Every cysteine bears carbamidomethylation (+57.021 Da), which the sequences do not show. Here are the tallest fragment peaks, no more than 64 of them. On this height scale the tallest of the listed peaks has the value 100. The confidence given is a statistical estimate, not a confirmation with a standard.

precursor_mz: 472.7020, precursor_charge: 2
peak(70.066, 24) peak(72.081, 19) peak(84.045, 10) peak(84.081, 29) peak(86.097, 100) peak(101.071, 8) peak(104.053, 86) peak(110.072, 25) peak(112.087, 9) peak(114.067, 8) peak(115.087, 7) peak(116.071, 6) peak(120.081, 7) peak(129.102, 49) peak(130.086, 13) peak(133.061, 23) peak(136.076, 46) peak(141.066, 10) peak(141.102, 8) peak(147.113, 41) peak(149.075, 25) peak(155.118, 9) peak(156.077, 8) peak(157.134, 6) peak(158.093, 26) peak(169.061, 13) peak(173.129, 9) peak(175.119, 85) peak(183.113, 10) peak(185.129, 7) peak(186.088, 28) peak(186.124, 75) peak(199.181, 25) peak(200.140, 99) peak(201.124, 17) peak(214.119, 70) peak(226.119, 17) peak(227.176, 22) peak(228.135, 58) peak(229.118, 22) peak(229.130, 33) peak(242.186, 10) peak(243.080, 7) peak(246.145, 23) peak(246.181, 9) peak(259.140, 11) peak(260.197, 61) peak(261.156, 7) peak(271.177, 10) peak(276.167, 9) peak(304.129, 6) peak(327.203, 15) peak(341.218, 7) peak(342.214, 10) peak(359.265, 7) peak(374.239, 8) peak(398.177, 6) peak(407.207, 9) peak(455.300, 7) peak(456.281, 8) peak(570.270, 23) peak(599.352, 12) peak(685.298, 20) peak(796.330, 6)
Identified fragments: imm M at 104.05, y1 at 175.12, imm Y at 136.08, y1-NH3 at 158.09, y4 at 570.27, y5 at 685.30, y2-NH3 at 259.14, imm Q-NH3 at 84.05, imm R-NH3 at 112.09, y2 at 276.17, y3 at 407.21, imm Q at 101.07, b2-NH3 at 243.08, y6-NH3 at 796.33, y6-H2O++ at 398.18
Peptide matches:
- MQDYMTR - 99%
Mods: none | Elemental formula: C38H61N11O13S2 | Monoisotopic mass: 943.3892 Da | Error: +0.3 ppm | Matched intensity: 24% | Cleavages seen: 5 of 6 | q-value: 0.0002

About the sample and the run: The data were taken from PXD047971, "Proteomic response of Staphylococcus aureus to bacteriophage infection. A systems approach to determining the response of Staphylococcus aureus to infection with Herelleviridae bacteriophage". The biological material was derived from Staphylococcus aureus. Recorded for this sample: strain: SA191REV (sequence type 239); material: cells; medium: LB. Proteins were proteolysed with trypsin. The instrument was Q Exactive HF.